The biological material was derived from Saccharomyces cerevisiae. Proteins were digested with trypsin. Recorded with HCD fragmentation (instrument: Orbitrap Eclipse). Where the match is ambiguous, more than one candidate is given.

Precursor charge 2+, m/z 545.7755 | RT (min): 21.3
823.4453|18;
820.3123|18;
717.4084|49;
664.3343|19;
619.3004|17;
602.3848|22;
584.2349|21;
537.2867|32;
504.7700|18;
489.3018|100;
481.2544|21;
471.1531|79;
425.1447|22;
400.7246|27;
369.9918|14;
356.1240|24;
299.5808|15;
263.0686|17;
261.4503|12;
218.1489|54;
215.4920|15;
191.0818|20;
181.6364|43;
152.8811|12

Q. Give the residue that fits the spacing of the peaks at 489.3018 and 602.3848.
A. The residue matching the gap of 113.0830 is leucine or isoleucine (L/I), residue mass 113.0841.

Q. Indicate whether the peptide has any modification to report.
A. Yes; oxidation on M3.

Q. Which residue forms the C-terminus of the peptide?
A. Lysine (K)

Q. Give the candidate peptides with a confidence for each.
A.
1. EPM[Oxidation]DLGTIAK, high

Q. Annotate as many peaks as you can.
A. 218.1489: y2, 263.0686: internal-M[Oxidation]D, 356.1240: b3-H2O, 471.1531: b4-H2O, 481.2544: y9++, 489.3018: y5, 584.2349: b5-H2O, 602.3848: y6, 717.4084: y7

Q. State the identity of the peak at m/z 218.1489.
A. The signal at m/z 218.1489 corresponds to y2, namely the last 2 residues (AK), charge 1+.

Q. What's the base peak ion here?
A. You are looking at y5 at m/z 489.3018, which corresponds to the last 5 residues (GTIAK), charge 1+.

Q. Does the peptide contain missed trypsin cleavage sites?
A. None present.

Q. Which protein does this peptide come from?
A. Bromodomain-containing factor 1 (BDF1, P35817), residues 360 to 369.